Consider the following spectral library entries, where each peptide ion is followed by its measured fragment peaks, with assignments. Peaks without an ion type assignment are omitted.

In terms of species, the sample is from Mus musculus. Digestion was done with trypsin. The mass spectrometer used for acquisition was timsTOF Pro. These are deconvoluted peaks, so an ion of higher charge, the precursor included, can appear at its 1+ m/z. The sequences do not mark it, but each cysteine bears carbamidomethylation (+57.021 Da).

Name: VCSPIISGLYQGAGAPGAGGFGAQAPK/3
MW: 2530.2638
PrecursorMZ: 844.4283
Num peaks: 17
347.132 41 b3
411.256 30 internal SPII
443.260 56 y4
444.183 42 b4
487.230 37 internal PGAGGF
557.272 181 b5
670.353 125 b6
718.381 37 y7
775.404 174 y8
814.416 50 b8
832.431 204 y9
903.467 158 y10
927.492 131 b9
960.488 205 y11
1057.540 999 y12
1090.547 42 b10
1185.594 44 y14
Estimated probability: 99%

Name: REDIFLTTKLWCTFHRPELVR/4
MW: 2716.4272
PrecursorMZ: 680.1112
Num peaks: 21
401.171 198 b3
514.264 256 b4
577.832 168 y9^2
609.343 70 b10^2
613.361 106 y5
633.338 81 a5
657.838 226 y10^2
661.328 620 b5
774.416 242 b6
858.446 119 b7-17
875.463 66 b7
921.991 284 y14^2
976.513 149 b8
1199.680 83 b10-18
1483.719 206 y11-17
1500.755 701 y11
1613.830 999 y12
1724.898 126 y13-17
1741.917 395 y13
1944.023 192 y15
2717.429 679 prec
Estimated probability: 99%